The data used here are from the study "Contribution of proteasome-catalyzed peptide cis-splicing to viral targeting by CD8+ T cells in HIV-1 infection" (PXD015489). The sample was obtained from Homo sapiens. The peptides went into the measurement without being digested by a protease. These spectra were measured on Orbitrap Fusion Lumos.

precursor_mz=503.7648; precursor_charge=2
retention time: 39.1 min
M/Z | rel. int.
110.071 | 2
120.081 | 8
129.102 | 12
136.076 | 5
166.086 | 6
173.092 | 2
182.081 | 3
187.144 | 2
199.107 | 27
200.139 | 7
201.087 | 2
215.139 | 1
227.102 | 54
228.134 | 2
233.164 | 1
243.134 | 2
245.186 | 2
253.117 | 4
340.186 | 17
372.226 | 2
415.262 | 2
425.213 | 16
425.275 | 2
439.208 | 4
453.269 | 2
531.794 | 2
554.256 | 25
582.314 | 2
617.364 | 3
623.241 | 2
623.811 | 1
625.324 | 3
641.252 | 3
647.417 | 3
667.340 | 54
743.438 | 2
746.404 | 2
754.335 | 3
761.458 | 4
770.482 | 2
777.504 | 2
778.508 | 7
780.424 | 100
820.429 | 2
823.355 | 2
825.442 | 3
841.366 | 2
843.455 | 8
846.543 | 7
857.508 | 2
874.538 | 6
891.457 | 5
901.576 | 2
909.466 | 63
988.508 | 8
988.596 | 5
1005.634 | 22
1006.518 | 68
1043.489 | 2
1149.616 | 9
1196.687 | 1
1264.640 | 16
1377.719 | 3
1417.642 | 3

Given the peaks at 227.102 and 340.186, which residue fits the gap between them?
Here the gap is 113.084, a match for leucine or isoleucine (L/I) with its residue mass of 113.084.

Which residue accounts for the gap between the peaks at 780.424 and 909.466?
Delta = 129.042; match: glutamate (E) (residue mass 129.043).

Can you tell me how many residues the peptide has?
8 amino acid residues.

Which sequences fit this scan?
PEILESRY
Conf.: confident, 99%

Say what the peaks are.
y1 at 182.081; y3 at 425.213; y4 at 554.256; y5 at 667.340; y6 at 780.424; y7 at 909.466; b2 at 227.102; b3 at 340.186; b4 at 453.269; b5 at 582.314; b7 at 825.442; y7-H2O at 891.457; a2 at 199.107; a4 at 425.275; precursor at 1006.518; internal EI-CO at 215.139; internal EI at 243.134; imm Y at 136.076

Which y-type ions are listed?
y1, y3, y4, y5, y6 and y7.

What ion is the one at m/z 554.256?
The identity of the m/z 554.256 peak is y4: the last 4 residues (ESRY), charge 1+.